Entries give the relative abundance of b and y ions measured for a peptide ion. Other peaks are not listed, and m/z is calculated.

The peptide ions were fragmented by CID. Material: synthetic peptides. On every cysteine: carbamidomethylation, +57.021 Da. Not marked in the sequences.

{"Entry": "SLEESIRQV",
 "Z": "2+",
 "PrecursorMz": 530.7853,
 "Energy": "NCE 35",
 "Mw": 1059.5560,
 "mass_to_charge": [201.123, 246.145, 258.169, 301.685, 330.166, 366.206, 402.246, 408.217, 430.727, 459.209, 472.246, 487.269, 515.330, 546.241, 602.362, 659.325, 731.405, 815.426, 860.447, 943.484, 973.531],
 "abundance": [316, 149, 3, 31, 184, 4, 743, 55, 426, 260, 999, 39, 286, 98, 518, 120, 527, 546, 640, 145, 1],
 "assignment": ["b2", "y2", "y4++", "y5++", "b3", "y6++", "y3", "b7++", "y7++", "b4", "b8++", "y8++", "y4", "b5", "y5", "b6", "y6", "b7", "y7", "b8", "y8"]}

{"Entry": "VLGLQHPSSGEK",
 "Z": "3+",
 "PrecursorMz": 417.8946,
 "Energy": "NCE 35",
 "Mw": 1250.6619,
 "mass_to_charge": [147.113, 210.608, 213.160, 270.181, 302.650, 324.695, 333.177, 371.180, 373.221, 383.265, 435.209, 460.253, 488.764, 491.751, 507.241, 511.324, 520.262, 576.804, 604.294, 648.383, 741.353, 869.411],
 "abundance": [1, 1, 76, 4, 7, 1, 1, 3, 1, 3, 10, 1, 1, 5, 1, 4, 999, 62, 6, 3, 4, 1],
 "assignment": ["y1", "y4++", "b2", "b3", "y6++", "b6++", "y3", "y7++", "b7++", "b4", "y8++", "b9++", "b10++", "y9++", "y5", "b5", "y10++", "y11++", "y6", "b6", "y7", "y8"]}

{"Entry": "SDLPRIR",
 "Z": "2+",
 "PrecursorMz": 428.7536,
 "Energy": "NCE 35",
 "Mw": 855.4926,
 "mass_to_charge": [175.119, 203.066, 271.182, 285.156, 288.203, 316.150, 327.724, 385.238, 413.203, 444.304, 541.357, 569.304, 654.441, 682.388, 769.468],
 "abundance": [29, 6, 46, 1, 12, 5, 999, 9, 1, 2, 25, 11, 11, 21, 1],
 "assignment": ["y1", "b2", "y4++", "b5++", "y2", "b3", "y5++", "y6++", "b4", "y3", "y4", "b5", "y5", "b6", "y6"]}

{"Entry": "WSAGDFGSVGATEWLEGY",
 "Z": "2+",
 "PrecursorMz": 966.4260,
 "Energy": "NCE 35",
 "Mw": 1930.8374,
 "mass_to_charge": [274.119, 345.156, 368.145, 402.177, 481.229, 517.204, 664.273, 667.309, 721.294, 796.351, 808.326, 897.399, 907.394, 1025.457, 1035.453, 1124.526, 1136.501, 1211.558, 1265.543, 1268.579, 1415.648, 1451.623, 1530.675, 1564.707, 1587.696, 1658.733, 1693.749, 1745.765, 1750.771],
 "abundance": [1, 7, 66, 8, 102, 102, 126, 296, 76, 197, 173, 357, 952, 999, 342, 200, 200, 85, 454, 190, 103, 197, 19, 233, 39, 3, 139, 1, 22],
 "assignment": ["b2", "b3", "y3", "b4", "y4", "b5", "b6", "y5", "b7", "y6", "b8", "y7", "b9", "y9", "b11", "y10", "b12", "y11", "b13", "y12", "y13", "b14", "y14", "b15", "y15", "y16", "b16", "y17", "b17"]}

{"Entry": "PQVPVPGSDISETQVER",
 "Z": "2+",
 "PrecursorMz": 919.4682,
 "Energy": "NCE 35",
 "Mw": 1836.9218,
 "mass_to_charge": [304.162, 325.187, 403.230, 422.240, 521.308, 531.289, 618.361, 632.336, 659.318, 675.382, 757.378, 761.379, 762.414, 806.912, 848.411, 870.942, 877.441, 961.495, 990.525, 1076.522, 1077.557, 1163.554, 1206.600, 1220.575, 1307.648, 1317.628, 1416.697, 1435.706, 1513.749, 1534.775, 1612.818, 1663.817],
 "abundance": [8, 327, 4, 36, 195, 10, 7, 53, 271, 10, 120, 10, 18, 239, 58, 3, 54, 95, 23, 27, 16, 28, 20, 29, 4, 944, 30, 11, 999, 9, 80, 22],
 "assignment": ["y2", "b3", "y3", "b4", "b5", "y4", "b6", "y5", "y12++", "b7", "y14++", "y6", "b8", "y15++", "y7", "y16++", "b9", "y8", "b10", "y9", "b11", "y10", "b12", "y11", "b13", "y12", "y13", "b14", "y14", "b15", "y15", "b16"]}

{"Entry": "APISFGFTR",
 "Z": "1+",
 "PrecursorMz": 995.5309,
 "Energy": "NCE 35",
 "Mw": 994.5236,
 "mass_to_charge": [276.167, 282.181, 369.213, 423.235, 480.257, 516.282, 573.303, 627.325, 714.357, 720.372, 821.419, 827.441, 924.494],
 "abundance": [2, 15, 89, 126, 308, 187, 159, 508, 999, 300, 341, 499, 242],
 "assignment": ["y2", "b3", "b4", "y3", "y4", "b5", "b6", "y5", "y6", "b7", "b8", "y7", "y8"]}

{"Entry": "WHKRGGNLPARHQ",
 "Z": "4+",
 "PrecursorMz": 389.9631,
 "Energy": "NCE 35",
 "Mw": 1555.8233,
 "mass_to_charge": [147.076, 147.417, 151.418, 171.096, 220.622, 222.459, 241.142, 256.140, 279.156, 279.481, 284.135, 298.163, 304.667, 304.674, 317.170, 317.175, 324.146, 333.185, 349.526, 361.209, 361.696, 369.204, 373.205, 411.902, 418.717, 425.239, 440.236, 457.589, 470.925, 475.252, 475.259, 511.274, 553.302, 559.304, 608.326, 608.342, 617.350, 637.355, 665.363, 705.884, 721.410, 722.385, 835.453, 836.427, 949.496, 949.511, 1046.564, 1117.601],
 "abundance": [37, 37, 1, 9, 2, 6, 1, 1, 5, 5, 9, 1, 107, 107, 6, 6, 104, 1, 20, 4, 7, 46, 13, 385, 47, 54, 17, 862, 999, 135, 135, 50, 13, 8, 135, 135, 26, 88, 1, 1, 1, 1, 1, 1, 2, 2, 1, 1],
 "assignment": ["y1", "y3+++", "b3+++", "y4+++", "y3++", "b5+++", "y6+++", "y4++", "y7+++", "b7+++", "y2", "y8+++", "y5++", "b4++", "y9+++", "b8+++", "b2", "b5++", "b9+++", "y6++", "b6++", "y10+++", "b10+++", "y11+++", "b7++", "b11+++", "y3", "y12+++", "b12+++", "y9++", "b8++", "y4", "y10++", "b10++", "y5", "b4", "y11++", "b11++", "b5", "b12++", "y6", "b6", "y7", "b7", "y9", "b8", "b9", "b10"]}

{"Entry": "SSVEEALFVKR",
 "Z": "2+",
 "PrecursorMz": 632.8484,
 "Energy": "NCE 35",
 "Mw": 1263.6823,
 "mass_to_charge": [274.140, 303.214, 367.240, 402.282, 403.182, 431.761, 496.282, 532.225, 545.793, 545.816, 549.351, 589.332, 603.262, 662.435, 716.346, 733.472, 862.515, 863.415, 962.483, 991.557, 1090.578, 1090.625, 1177.658],
 "abundance": [43, 194, 53, 337, 138, 100, 290, 100, 898, 898, 999, 301, 147, 731, 108, 985, 898, 464, 90, 688, 96, 96, 1],
 "assignment": ["b3", "y2", "y6++", "y3", "b4", "y7++", "y8++", "b5", "b10++", "y9++", "y4", "y10++", "b6", "y5", "b7", "y6", "y7", "b8", "b9", "y8", "b10", "y9", "y10"]}

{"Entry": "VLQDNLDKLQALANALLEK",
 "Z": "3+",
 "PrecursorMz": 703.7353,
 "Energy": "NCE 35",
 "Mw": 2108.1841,
 "mass_to_charge": [213.160, 276.155, 341.218, 344.205, 379.724, 389.239, 436.266, 456.245, 463.751, 471.785, 502.324, 535.814, 570.288, 573.361, 584.322, 592.356, 619.841, 656.403, 676.383, 683.372, 687.404, 711.901, 713.917, 758.441, 768.923, 770.459, 798.399, 804.441, 827.480, 860.983, 871.525, 884.994, 917.525, 926.494, 942.562, 949.023, 982.047, 1005.565, 1039.578, 1070.620, 1167.637, 1183.704, 1238.674, 1311.799, 1351.758, 1422.795, 1426.826, 1720.959],
 "abundance": [24, 63, 55, 3, 6, 231, 60, 46, 24, 62, 186, 42, 125, 109, 564, 31, 742, 84, 621, 91, 615, 38, 82, 999, 139, 108, 77, 464, 230, 390, 521, 397, 228, 139, 605, 544, 229, 23, 140, 103, 63, 8, 57, 2, 14, 4, 1, 1],
 "assignment": ["b2", "y2", "b3", "y6++", "y7++", "y3", "y8++", "b4", "b8++", "y9++", "y4", "y10++", "b5", "y5", "b10++", "y11++", "b11++", "y12++", "b12++", "b6", "y6", "b13++", "y13++", "y7", "b14++", "y14++", "b7", "b15++", "y15++", "b16++", "y8", "y16++", "b17++", "b8", "y9", "y17++", "b18++", "y18++", "b9", "y10", "b10", "y11", "b11", "y12", "b12", "b13", "y13", "b16"]}

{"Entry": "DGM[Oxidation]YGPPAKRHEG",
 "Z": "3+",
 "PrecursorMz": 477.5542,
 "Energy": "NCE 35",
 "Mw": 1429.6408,
 "mass_to_charge": [173.056, 205.082, 320.091, 342.141, 349.191, 397.717, 446.243, 467.210, 474.754, 483.154, 498.242, 540.176, 556.286, 613.790, 626.337, 629.803, 637.229, 658.314, 678.312, 697.374, 734.281, 794.427, 891.480, 948.501],
 "abundance": [24, 15, 120, 21, 10, 84, 471, 22, 29, 6, 36, 43, 999, 35, 39, 309, 9, 151, 12, 30, 1, 100, 2, 1],
 "assignment": ["b2", "y2", "b3", "y3", "y6++", "y7++", "y8++", "b9++", "y9++", "b4", "y4", "b5", "y10++", "b11++", "y5", "y11++", "b6", "y12++", "b12++", "y6", "b7", "y7", "y8", "y9"]}

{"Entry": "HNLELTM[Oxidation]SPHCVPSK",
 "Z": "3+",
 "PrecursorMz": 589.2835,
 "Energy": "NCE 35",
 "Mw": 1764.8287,
 "mass_to_charge": [183.100, 234.145, 252.109, 304.164, 331.198, 364.181, 365.193, 412.708, 428.205, 430.266, 456.224, 471.721, 494.236, 529.742, 580.265, 590.297, 607.320, 636.807, 668.792, 701.329, 708.367, 718.326, 727.356, 757.871, 766.853, 810.369, 814.892, 824.408, 855.403, 911.440, 942.435, 1039.488, 1058.476, 1159.523, 1176.547, 1272.608, 1336.577, 1401.650],
 "abundance": [13, 83, 301, 10, 399, 99, 76, 193, 17, 93, 44, 23, 135, 90, 405, 9, 94, 258, 201, 382, 51, 471, 96, 813, 25, 180, 999, 240, 57, 156, 73, 20, 51, 43, 6, 21, 6, 7],
 "assignment": ["b3++", "y2", "b2", "b5++", "y3", "y6++", "b3", "y7++", "b7++", "y4", "y8++", "b8++", "b4", "y9++", "y10++", "y5", "b5", "y11++", "b11++", "y12++", "b6", "b12++", "y6", "y13++", "b13++", "b14++", "y14++", "y7", "b7", "y8", "b8", "b9", "y9", "y10", "b10", "y11", "b11", "y12"]}

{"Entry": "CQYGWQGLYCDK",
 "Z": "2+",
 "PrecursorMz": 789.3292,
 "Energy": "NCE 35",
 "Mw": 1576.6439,
 "mass_to_charge": [262.140, 289.096, 378.173, 422.170, 442.203, 452.160, 509.181, 535.242, 585.234, 645.285, 695.261, 698.318, 709.314, 755.339, 823.319, 880.341, 883.398, 993.425, 1069.477, 1126.499, 1156.488, 1289.562, 1316.519, 1417.620, 1431.546],
 "abundance": [41, 252, 8, 318, 29, 295, 89, 39, 822, 95, 228, 177, 45, 999, 232, 53, 439, 367, 253, 838, 167, 831, 85, 6, 99],
 "assignment": ["y2", "b2", "y6++", "y3", "y7++", "b3", "b4", "y8++", "y4", "y10++", "b5", "y5", "y11++", "y6", "b6", "b7", "y7", "b8", "y8", "y9", "b9", "y10", "b10", "y11", "b11"]}